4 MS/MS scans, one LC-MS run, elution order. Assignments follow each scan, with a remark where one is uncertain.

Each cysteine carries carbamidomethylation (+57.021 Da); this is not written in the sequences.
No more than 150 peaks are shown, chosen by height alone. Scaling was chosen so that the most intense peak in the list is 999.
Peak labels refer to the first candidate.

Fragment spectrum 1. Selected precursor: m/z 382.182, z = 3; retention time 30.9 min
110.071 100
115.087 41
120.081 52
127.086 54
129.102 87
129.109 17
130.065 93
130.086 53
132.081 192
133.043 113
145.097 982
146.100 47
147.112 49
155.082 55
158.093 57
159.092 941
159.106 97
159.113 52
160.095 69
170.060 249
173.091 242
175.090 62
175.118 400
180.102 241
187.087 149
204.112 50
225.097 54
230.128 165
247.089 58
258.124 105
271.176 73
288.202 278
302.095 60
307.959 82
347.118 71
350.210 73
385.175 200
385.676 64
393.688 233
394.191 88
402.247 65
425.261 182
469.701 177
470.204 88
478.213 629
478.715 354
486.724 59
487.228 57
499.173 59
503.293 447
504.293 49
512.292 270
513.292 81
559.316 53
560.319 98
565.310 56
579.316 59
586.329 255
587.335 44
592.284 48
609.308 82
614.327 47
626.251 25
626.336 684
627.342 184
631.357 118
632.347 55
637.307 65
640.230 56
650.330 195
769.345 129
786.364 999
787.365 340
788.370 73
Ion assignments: 175.118 [y_1 +R] | 288.202 [y_2 +L] | 425.261 [y_3 +H] | 512.292 [y_4 +S] | 626.336 [y_5 +N] | 786.364 [y_6 +C] | 393.688 [y_6^2+] | 486.724 [y_7^2+ +W] | 173.091 [b_2 +TA] | 158.093 [y_1-17] | 271.176 [y_2-17] | 609.308 [y_5-17] | 769.345 [y_6-17] | 385.175 [y_6-17^2+] | 478.213 [y_7-17^2+] | 155.082 [b_2-18] | 145.097 [a_2] | 225.097 [SH internal] | 230.128 [AW-28 internal] | 258.124 [AW internal] | 347.118 [WC internal] | 499.173 [CNSH internal] | 110.071 [Imm-H] | 133.043 [Imm-C(cam)] | 159.092 [Imm-W] | 146.100 [a_2 isotope] | 160.095 [Imm-W isotope] | 385.676 [y_6-17^2+ isotope] | 394.191 [y_6^2+ isotope] | 478.715 [y_7-17^2+ isotope] | 487.228 [y_7^2+ isotope] | 513.292 [y_4 isotope] | 627.342 [y_5 isotope] | 787.365 [y_6 isotope] | 788.370 [y_6 2nd isotope]
Proposed sequence: TAWCNSHLR 0.99

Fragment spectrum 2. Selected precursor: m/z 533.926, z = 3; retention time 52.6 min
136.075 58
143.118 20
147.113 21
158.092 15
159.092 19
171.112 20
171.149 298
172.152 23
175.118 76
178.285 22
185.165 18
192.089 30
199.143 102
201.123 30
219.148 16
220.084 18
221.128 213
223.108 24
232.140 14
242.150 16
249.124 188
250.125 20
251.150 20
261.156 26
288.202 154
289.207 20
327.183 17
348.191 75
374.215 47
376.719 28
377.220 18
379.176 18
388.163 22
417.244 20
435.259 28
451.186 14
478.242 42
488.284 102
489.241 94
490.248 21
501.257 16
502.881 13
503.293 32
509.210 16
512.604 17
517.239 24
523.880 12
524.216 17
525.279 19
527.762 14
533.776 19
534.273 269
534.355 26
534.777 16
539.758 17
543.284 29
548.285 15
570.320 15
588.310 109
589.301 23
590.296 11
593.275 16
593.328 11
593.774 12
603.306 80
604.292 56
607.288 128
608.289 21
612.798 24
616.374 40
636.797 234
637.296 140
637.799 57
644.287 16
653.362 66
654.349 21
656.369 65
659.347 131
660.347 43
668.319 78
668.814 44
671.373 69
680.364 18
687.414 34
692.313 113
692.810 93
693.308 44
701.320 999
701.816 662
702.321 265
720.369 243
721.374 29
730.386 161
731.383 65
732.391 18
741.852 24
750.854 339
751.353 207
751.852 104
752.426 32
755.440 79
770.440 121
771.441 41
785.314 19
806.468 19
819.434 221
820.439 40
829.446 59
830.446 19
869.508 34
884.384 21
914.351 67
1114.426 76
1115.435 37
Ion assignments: none made
Proposed sequence: unassigned

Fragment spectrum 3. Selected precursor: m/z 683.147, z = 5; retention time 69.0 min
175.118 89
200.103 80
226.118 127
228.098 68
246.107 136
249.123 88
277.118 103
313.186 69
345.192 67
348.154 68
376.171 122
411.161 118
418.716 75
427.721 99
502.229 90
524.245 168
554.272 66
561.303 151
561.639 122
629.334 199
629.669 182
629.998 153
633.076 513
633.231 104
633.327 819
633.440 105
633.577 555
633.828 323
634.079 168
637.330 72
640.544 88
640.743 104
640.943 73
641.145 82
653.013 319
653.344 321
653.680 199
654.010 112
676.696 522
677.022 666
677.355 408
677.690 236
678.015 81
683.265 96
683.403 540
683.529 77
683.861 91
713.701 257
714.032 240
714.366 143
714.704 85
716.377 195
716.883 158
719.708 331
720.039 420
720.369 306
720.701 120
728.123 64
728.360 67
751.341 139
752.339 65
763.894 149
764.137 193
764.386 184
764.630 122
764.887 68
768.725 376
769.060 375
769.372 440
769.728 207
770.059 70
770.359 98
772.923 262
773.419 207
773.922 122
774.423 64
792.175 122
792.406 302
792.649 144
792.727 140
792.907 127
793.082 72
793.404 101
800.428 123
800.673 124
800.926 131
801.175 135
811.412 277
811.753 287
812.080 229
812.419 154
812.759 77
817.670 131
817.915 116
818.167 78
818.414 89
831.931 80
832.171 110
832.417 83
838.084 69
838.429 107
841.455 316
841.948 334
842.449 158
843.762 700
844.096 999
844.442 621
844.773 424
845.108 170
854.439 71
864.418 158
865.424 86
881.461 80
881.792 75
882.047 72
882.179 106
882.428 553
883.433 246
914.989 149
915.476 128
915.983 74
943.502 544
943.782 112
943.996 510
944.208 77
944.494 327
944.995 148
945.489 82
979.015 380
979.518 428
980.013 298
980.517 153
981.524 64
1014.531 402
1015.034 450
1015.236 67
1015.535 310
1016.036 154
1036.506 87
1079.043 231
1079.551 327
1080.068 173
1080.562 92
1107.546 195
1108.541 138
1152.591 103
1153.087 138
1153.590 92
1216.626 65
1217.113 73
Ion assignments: 175.118 [y_1 +R] | 716.377 [y_11^2+] | 772.923 [y_12^2+ +L] | 841.455 [y_13^2+ +H] | 561.303 [y_13^3+] | 914.989 [y_14^2+ +F] | 943.502 [y_15^2+ +G] | 629.334 [y_15^3+] | 979.015 [y_16^2+ +A] | 653.013 [y_16^3+] | 1014.531 [y_17^2+ +A] | 676.696 [y_17^3+] | 1079.043 [y_18^2+ +E] | 719.708 [y_18^3+] | 1152.591 [y_19^2+ +F] | 768.725 [y_19^3+] | 792.406 [y_20^3+ +A] | 1216.626 [y_21^2+ +G] | 811.412 [y_21^3+] | 843.762 [y_22^3+ +P] | 881.461 [y_23^3+ +L] | 246.107 [b_3 +SGT] | 882.428 [b_9] | 1036.506 [b_11 +PG] | 1107.546 [b_12 +A] | 554.272 [b_12^2+] | 228.098 [b_3-18] | 751.341 [b_8-18] | 376.171 [b_8-18^2+] | 864.418 [b_9-18] | 854.439 [a_9] | 1079.551 [a_12] | 200.103 [AAG internal] | 226.118 [PGA internal] | 249.123 [FE-28 internal] | 277.118 [FE internal] | 348.154 [AFE internal] | 411.161 [GSHE internal] | 502.229 [PGAFE internal] | 561.639 [y_13^3+ isotope] | 629.669 [y_15^3+ isotope] | 629.998 [y_15^3+ 2nd isotope] | 653.344 [y_16^3+ isotope] | 653.680 [y_16^3+ 2nd isotope] | 654.010 [y_16^3+ 3rd isotope] | 716.883 [y_11^2+ isotope] | 720.039 [y_18^3+ isotope] | 720.369 [y_18^3+ 2nd isotope] | 720.701 [y_18^3+ 3rd isotope] | 752.339 [b_8-18 isotope] | 769.060 [y_19^3+ isotope] | 773.419 [y_12^2+ isotope] | 773.922 [y_12^2+ 2nd isotope] | 774.423 [y_12^2+ 3rd isotope] | 811.753 [y_21^3+ isotope] | 844.096 [y_22^3+ isotope] | 865.424 [b_9-18 isotope] | 881.792 [y_23^3+ isotope] | 883.433 [b_9 isotope] | 943.996 [y_15^2+ isotope] | 944.494 [y_15^2+ 2nd isotope] | 944.995 [y_15^2+ 3rd isotope] | 979.518 [y_16^2+ isotope] | 980.013 [y_16^2+ 2nd isotope] | 980.517 [y_16^2+ 3rd isotope] | 1015.034 [y_17^2+ isotope] | 1015.535 [y_17^2+ 2nd isotope] | 1016.036 [y_17^2+ 3rd isotope] | 1080.562 [a_12 isotope] | 1108.541 [b_12 isotope] | 1153.087 [y_19^2+ isotope] | 1153.590 [y_19^2+ 2nd isotope]
Proposed sequence: SGTIGSHELPGAFEAAGFHLNEHLYSMIIRR selected as M+1 0.99

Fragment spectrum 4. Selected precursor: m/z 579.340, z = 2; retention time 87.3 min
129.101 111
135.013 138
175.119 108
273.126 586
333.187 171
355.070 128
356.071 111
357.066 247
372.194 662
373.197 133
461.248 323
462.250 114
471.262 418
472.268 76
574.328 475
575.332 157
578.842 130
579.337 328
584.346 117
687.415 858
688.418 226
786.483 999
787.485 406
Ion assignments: 175.119 [y_1 +R] | 333.187 [y_3 +GT] | 461.248 [y_4 +Q] | 574.328 [y_5 +L] | 687.415 [y_6 +L] | 786.483 [y_7 +V] | 273.126 [b_2 +(fo)-ML] | 372.194 [b_3 +V] | 471.262 [b_4 +V] | 584.346 [b_5 +L] | 579.337 [prec^2+] | 373.197 [b_3 isotope] | 462.250 [y_4 isotope] | 472.268 [b_4 isotope] | 575.332 [y_5 isotope] | 688.418 [y_6 isotope] | 787.485 [y_7 isotope]
Proposed sequence: (fo)-MLVVLLQGTR 0.90

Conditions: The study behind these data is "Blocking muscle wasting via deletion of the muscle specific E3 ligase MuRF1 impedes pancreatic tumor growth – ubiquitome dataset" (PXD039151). This one is from Mus musculus. Digestion of the proteins employed trypsin. Spectra from Orbitrap Fusion Lumos, fragmentation method HCD.